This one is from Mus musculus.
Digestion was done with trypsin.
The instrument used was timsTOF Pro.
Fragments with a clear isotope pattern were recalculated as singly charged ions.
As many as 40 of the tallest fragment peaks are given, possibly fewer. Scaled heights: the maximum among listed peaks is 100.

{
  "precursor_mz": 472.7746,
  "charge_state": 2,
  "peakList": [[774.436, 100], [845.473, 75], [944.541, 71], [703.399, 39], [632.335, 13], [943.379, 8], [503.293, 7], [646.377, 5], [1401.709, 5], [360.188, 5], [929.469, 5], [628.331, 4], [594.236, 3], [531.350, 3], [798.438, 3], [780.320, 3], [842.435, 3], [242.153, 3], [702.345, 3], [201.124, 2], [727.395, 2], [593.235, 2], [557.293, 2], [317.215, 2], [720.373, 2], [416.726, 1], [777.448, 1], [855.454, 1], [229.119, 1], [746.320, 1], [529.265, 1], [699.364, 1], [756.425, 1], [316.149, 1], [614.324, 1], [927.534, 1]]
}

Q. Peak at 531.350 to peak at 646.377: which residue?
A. The gap amounts to 115.027; the matching residue is aspartate (D) at residue mass 115.027.

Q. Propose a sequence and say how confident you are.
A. VAAGDK[hydroxyisobutyryl]VAK
Match confidence: good

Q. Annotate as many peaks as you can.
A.
| m/z | ion |
|---|---|
| 774.436 | y(7) |
| 845.473 | y(8) |
| 944.541 | prec |
| 703.399 | y(6) |
| 646.377 | y(5) |
| 628.331 | b(6) |
| 531.350 | y(4) |
| 798.438 | b(8) |
| 242.153 | b(3) |
| 201.124 | y(2)-NH3 |
| 727.395 | b(7) |
| 317.215 | y(3) |
| 756.425 | y(7)-H2O |

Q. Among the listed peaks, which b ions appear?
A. b3, b6, b7 and b8.